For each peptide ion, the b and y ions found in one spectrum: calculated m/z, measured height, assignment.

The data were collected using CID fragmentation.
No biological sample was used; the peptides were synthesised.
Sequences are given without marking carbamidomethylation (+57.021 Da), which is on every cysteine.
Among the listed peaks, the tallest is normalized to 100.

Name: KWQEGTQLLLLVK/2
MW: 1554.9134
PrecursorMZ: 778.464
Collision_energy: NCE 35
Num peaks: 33
246.181 14 y2
315.182 27 b2
359.265 27 y3
429.709 1 b7^2+
443.240 12 b3
464.315 1 y8^2+
472.349 29 y4
486.251 9 b8^2+
492.826 1 y9^2+
542.793 22 b9^2+
557.348 2 y10^2+
572.283 20 b4
585.433 22 y5
599.335 30 b10^2+
621.377 5 y11^2+
629.304 5 b5
655.877 18 b11^2+
698.517 12 y6
705.411 37 b12^2+
714.417 87 y12^2+
730.352 8 b6
826.576 22 y7
858.410 12 b7
927.624 18 y8
971.495 20 b8
984.645 96 y9
1084.579 38 b9
1113.688 100 y10
1197.663 63 b10
1241.746 88 y11
1310.747 58 b11
1409.815 35 b12
1427.826 61 y12

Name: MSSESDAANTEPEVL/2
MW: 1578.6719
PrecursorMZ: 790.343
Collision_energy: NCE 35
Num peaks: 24
231.170 2 y2
306.112 1 b3
360.213 1 y3
435.154 2 b4
457.266 88 y4
522.186 2 b5
586.308 24 y5
637.213 10 b6
687.356 18 y6
708.250 17 b7
779.288 24 b8
801.399 15 y7
872.436 19 y8
893.331 14 b9
943.473 10 y9
994.378 26 b10
1058.500 3 y10
1123.421 100 b11
1145.532 6 y11
1220.474 1 b12
1274.575 1 y12
1349.516 14 b13
1448.585 2 b14
1448.639 2 y14

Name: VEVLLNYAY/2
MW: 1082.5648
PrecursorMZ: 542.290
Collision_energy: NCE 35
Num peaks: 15
182.081 54 y1
229.118 7 b2
253.118 12 y2
328.187 11 b3
416.182 62 y3
441.271 23 b4
530.225 100 y4
554.355 81 b5
643.309 20 y5
668.398 66 b6
756.393 15 y6
831.461 17 b7
855.461 6 y7
902.498 95 b8
984.504 1 y8

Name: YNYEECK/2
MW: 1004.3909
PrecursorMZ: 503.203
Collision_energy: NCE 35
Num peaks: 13
147.113 2 y1
278.114 37 b2
307.143 11 y2
364.650 3 y5^2+
421.671 1 y6^2+
436.186 14 y3
441.177 8 b3
565.229 22 y4
570.219 4 b4
699.262 4 b5
728.292 100 y5
842.335 12 y6
859.293 2 b6

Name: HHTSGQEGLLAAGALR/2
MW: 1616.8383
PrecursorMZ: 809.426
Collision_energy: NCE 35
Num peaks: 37
275.125 24 b2
288.203 1 y2
359.240 1 y3
376.173 2 b3
416.262 4 y4
421.266 1 y9^2+
463.205 1 b4
474.220 1 b9^2+
487.299 6 y5
520.226 1 b5
530.762 1 b10^2+
558.336 8 y6
566.281 1 b11^2+
578.328 1 y12^2+
601.799 1 b12^2+
630.310 2 b13^2+
648.285 3 b6
671.420 7 y7
672.367 2 y14^2+
740.897 100 y15^2+
777.327 8 b7
784.504 2 y8
834.349 1 b8
841.525 14 y9
947.433 3 b9
970.568 8 y10
1060.517 5 b10
1098.627 3 y11
1131.554 4 b11
1155.648 7 y12
1202.591 4 b12
1242.680 27 y13
1259.613 1 b13
1330.650 1 b14
1343.728 64 y14
1443.734 2 b15
1480.787 2 y15

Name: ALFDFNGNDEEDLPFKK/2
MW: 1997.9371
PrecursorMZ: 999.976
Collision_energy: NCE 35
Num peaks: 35
332.197 3 b3
422.276 4 y3
447.224 9 b4
503.266 2 y8^2+
519.329 100 y4
594.292 7 b5
617.801 1 y10^2+
632.413 70 y5
646.312 5 y11^2+
703.333 7 y12^2+
708.335 8 b6
747.440 22 y6
765.357 2 b7
776.868 68 y13^2+
834.381 20 y14^2+
876.483 14 y7
879.400 4 b8
907.915 78 y15^2+
926.923 2 b16^2+
964.457 10 y16^2+
1005.525 7 y8
1120.552 17 y9
1123.469 6 b10
1234.595 16 y10
1252.512 7 b11
1291.616 49 y11
1367.539 40 b12
1405.659 41 y12
1480.623 21 b13
1552.728 15 y13
1577.675 1 b14
1667.755 8 y14
1724.744 2 b15
1814.823 2 y15
1852.839 1 b16

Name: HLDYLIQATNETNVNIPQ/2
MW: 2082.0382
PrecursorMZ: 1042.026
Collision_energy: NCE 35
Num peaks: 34
357.213 10 y3
366.177 2 b3
471.256 10 y4
529.241 5 b4
570.325 5 y5
585.301 1 b10^2+
642.325 13 b5
649.822 1 b11^2+
684.367 3 y6
700.346 1 b12^2+
755.409 53 b6
757.368 15 b13^2+
785.415 16 y7
806.902 9 b14^2+
863.923 4 b15^2+
883.467 30 b7
914.458 8 y8
954.504 31 b8
1028.501 11 y9
1055.552 14 b9
1129.548 18 y10
1169.595 9 b10
1200.585 23 y11
1298.638 18 b11
1328.644 32 y12
1399.685 8 b12
1441.728 6 y13
1513.728 10 b13
1554.812 2 y14
1612.797 22 b14
1717.875 1 y15
1726.839 11 b15
1832.902 1 y16
1839.924 100 b16

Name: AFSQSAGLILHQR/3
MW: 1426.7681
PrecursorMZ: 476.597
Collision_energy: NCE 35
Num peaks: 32
152.092 1 y2^2+
175.119 1 y1
219.113 16 b2
220.622 3 y3^2+
277.164 2 y4^2+
303.178 2 y2
306.145 3 b3
333.706 3 y5^2+
390.248 1 y6^2+
418.759 5 y7^2+
434.203 3 b4
440.236 11 y3
454.277 10 y8^2+
497.793 39 y9^2+
521.235 1 b5
553.320 10 y4
561.823 19 y10^2+
563.306 3 b11^2+
592.273 3 b6
605.339 100 y11^2+
627.336 1 b12^2+
649.294 2 b7
666.405 2 y5
678.873 7 y12^2+
762.378 1 b8
779.489 1 y6
836.510 1 y7
875.462 1 b9
907.547 1 y8
988.546 1 b10
994.579 1 y9
1122.638 1 y10

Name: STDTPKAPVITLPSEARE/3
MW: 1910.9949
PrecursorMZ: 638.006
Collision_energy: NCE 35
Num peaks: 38
296.140 1 y5^2+
304.114 1 b3
304.162 1 y2
344.667 12 y6^2+
351.177 1 b7^2+
375.199 2 y3
401.209 3 y7^2+
405.162 1 b4
449.237 1 b9^2+
451.733 2 y8^2+
502.214 1 b5
504.241 1 y4
505.779 3 b10^2+
508.275 2 y9^2+
556.303 17 b11^2+
557.809 1 y10^2+
591.273 4 y5
606.335 2 y11^2+
612.845 40 b12^2+
630.309 1 b6
661.372 1 b13^2+
688.326 100 y6
701.346 1 b7
704.888 1 b14^2+
754.428 1 y14^2+
769.409 1 b15^2+
798.399 1 b8
801.410 2 y7
804.928 1 b16^2+
804.951 1 y15^2+
882.978 10 b17^2+
897.468 2 b9
902.458 2 y8
1010.552 3 b10
1015.542 1 y9
1111.599 2 b11
1114.610 1 y10
1224.683 4 b12

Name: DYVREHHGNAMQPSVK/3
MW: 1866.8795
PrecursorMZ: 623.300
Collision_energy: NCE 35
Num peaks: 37
246.181 4 y2
279.098 3 b2
332.158 1 b5^2+
333.213 4 y3
345.186 5 y6^2+
378.166 1 b3
430.266 24 y4
466.237 2 y9^2+
469.217 38 b7^2+
497.728 24 b8^2+
534.766 100 y10^2+
554.750 35 b9^2+
558.325 10 y5
590.268 28 b10^2+
603.296 24 y11^2+
655.788 15 b11^2+
663.310 29 b5
689.365 19 y6
719.818 45 b12^2+
745.868 10 y13^2+
760.402 22 y7
768.344 6 b13^2+
795.402 19 y14^2+
800.369 88 b6
811.860 11 b14^2+
861.394 24 b15^2+
874.445 27 y8
931.467 65 y9
937.427 6 b7
994.449 1 b8
1068.526 6 y10
1108.492 1 b9
1179.529 1 b10
1205.584 1 y11
1310.569 1 b11
1334.627 1 y12
1438.628 1 b12